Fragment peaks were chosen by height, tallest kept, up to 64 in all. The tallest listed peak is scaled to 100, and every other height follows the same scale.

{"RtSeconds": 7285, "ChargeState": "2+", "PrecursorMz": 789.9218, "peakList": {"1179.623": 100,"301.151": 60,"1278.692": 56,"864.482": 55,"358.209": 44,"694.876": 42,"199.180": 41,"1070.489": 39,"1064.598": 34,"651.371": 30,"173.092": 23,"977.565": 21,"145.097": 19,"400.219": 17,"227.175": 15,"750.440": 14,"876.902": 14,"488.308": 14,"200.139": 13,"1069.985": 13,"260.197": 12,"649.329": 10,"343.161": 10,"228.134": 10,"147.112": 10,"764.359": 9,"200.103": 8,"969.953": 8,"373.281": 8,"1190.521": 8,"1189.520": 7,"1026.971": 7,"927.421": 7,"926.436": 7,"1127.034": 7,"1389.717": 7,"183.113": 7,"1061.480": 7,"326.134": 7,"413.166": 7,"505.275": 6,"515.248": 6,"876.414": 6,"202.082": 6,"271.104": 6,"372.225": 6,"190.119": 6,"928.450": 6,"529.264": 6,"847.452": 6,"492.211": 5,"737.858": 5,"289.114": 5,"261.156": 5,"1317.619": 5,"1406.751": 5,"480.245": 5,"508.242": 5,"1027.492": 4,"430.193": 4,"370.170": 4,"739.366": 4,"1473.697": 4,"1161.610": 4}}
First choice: TAQVDSINVYDILK (very high)
Calculated mass: 1577.8301 Da; Share of listed intensity explained: 63%; Neutral mass: 1577.829 Da; Stretches of unproven order: T1-A2
Annotation: y10+ (1179.623) | b3+ (301.151) | y11+ (1278.692) | y7+ (864.482) | y12-H2O++ (694.876) | y9+ (1064.598) | y5+ (651.371) | b2+ (173.092) | y8+ (977.565) | a2+ (145.097) | b4+ (400.219) | y6+ (750.440) | y4+ (488.308) | int(QV-CO) (200.139) | y2+ (260.197) | int(QVD) (343.161) | int(QV) (228.134) | y1+ (147.112) | int(AQ) (200.103) | y3+ (373.281) | y12-NH3+ (1389.717) | b5+ (515.248) | a4+ (372.225) | y7-NH3+ (847.452) | int(NVYD) (492.211) | y12+ (1406.751) | int(QVDS) (430.193) | y10-H2O+ (1161.610)
Likely interfering peptide: LLSNSVYDGVKDFYDGSFPGGK (3+), giving b2+ (227.175) | y3+ (261.156) | y4+ (358.209) | y5+ (505.275) | y7+ (649.329) | y8+ (764.359) | y9+ (927.421) | y11+ (1189.520) | y12+ (1317.619) | y14+ (1473.697)

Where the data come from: Conditions of this sample: material: cell lysate; treatment: vehicle (DMSO); time: 4 h. enzyme=trypsin. The instrument in this experiment was Orbitrap Fusion.